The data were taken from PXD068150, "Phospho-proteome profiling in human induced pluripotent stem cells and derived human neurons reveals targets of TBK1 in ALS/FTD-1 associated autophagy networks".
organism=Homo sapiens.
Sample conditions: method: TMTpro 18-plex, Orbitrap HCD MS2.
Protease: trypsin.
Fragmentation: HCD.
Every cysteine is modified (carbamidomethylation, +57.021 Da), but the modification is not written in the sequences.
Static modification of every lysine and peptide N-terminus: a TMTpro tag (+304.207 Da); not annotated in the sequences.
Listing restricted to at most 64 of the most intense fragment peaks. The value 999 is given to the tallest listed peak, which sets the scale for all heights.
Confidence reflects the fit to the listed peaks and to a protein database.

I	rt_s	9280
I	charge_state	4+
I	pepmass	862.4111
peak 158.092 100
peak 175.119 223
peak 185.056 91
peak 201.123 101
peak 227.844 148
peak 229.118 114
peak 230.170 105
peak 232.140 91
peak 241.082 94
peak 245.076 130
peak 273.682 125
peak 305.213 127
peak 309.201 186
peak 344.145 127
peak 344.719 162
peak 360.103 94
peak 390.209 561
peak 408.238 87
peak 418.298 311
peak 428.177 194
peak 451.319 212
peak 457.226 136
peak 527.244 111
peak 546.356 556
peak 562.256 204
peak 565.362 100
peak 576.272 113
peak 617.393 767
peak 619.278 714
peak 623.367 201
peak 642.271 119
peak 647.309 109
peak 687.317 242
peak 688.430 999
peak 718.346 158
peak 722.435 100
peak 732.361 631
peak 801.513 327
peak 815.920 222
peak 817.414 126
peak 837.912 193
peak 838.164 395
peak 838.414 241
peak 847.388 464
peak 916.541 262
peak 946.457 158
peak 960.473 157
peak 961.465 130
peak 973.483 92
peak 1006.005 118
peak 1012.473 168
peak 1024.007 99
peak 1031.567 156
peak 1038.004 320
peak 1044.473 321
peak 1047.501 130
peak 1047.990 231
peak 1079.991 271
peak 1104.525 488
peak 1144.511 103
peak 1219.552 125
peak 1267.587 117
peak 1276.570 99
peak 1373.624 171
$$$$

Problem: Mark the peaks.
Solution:
y1 175.119
y2 232.140
y4 390.209
y6 562.256
y7 619.278
y8 732.361
y9 847.388
y10 960.473
y11 1047.501
y12 1104.525
b1 418.298
b2 546.356
b3 617.393
b4 688.430
b5 801.513
b6 916.541
b7 1031.567
b13 2+ 815.920
b16 2+ 973.483
b17 2+ 1038.004
y1-NH3 158.092
internal SL 201.123
internal LD 229.118
internal DE 245.076
internal LDD 344.145
internal DDE 360.103
cleaved tag 305.213

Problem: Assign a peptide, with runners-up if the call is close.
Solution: LQAALDDEEAGGRPAM(ox)EPGNGSLDLGGDSAGR (confidence 90%)

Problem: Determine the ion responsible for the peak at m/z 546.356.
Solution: For m/z 546.356, the assignment is b2: the first 2 residues (LQ), charge 1+.

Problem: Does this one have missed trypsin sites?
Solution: No, none.

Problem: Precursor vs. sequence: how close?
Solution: Calculated m/z: 862.4158; error: -5.4 ppm.

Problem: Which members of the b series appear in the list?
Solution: b1, b2, b3, b4, b5, b6, b7, b13, b16 and b17.